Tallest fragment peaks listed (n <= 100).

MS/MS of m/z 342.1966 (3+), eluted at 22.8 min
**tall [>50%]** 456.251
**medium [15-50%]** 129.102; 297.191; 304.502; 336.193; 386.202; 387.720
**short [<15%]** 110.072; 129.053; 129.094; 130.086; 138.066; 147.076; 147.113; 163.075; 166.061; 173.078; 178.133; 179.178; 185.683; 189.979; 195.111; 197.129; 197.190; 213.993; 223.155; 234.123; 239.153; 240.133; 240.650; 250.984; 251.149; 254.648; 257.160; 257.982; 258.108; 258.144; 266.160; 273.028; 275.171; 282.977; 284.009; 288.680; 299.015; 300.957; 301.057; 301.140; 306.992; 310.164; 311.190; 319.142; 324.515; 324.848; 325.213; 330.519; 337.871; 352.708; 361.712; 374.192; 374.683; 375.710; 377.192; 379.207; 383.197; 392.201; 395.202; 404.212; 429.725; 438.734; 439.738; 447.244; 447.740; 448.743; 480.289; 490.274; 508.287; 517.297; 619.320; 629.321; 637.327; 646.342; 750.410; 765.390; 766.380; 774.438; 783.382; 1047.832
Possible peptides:
#1 LHKEIEQK, 99%
Mods: none; Formula: C45H77N13O14; Calculated mass: 1023.5713 Da; Bonds covered: 7 of 7; Source protein: Geminin (GMNN, O75496); Species: Homo sapiens; Neutral mass: 1023.568 Da
Matched peaks:
147.113 → y1 +K
275.171 → y2 +Q
404.212 → y3 +E
517.297 → y4 +I
646.342 → y5 +E
774.438 → y6 +K
387.720 → y6++
456.251 → y7++ +H
304.502 → y7+++
251.149 → b2 +LH
508.287 → b4 +KE
254.648 → b4++
311.190 → b5++ +I
750.410 → b6 +E
375.710 → b6++
439.738 → b7++ +Q
129.102 → y1-H2O
130.086 → y1-NH3
257.160 → y2-H2O
258.144 → y2-NH3
386.202 → y3-H2O
629.321 → y5-NH3
379.207 → y6-NH3++
447.244 → y7-H2O++
447.740 → y7-NH3++
490.274 → b4-H2O
223.155 → a2
480.289 → a4
336.193 → p-H2O+++
258.108 → int. EQ
266.160 → int. HK
377.192 → int. HKE-H2O
395.202 → int. HKE
110.072 → imm(H)

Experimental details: This sample is of Homo sapiens origin. The digestion used trypsin. The data were collected using HCD fragmentation.